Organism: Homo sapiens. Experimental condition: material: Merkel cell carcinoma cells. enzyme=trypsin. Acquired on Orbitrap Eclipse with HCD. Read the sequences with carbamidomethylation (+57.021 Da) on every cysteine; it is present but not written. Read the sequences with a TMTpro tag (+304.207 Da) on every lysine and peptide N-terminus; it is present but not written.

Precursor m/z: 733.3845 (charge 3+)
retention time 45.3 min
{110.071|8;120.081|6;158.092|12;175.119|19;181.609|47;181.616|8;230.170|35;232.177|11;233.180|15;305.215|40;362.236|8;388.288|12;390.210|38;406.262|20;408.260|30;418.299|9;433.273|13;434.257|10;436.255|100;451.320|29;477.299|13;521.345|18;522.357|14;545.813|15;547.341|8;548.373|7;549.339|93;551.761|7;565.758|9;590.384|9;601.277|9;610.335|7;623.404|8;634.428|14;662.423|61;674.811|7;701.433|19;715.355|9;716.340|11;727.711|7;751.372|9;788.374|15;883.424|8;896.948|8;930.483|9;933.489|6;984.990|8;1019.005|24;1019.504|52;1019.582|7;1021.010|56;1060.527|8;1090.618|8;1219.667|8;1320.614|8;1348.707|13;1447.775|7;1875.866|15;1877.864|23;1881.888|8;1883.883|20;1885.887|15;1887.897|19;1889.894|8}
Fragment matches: nothing assigned
Call: unassigned
Observed mass: 2197.132 Da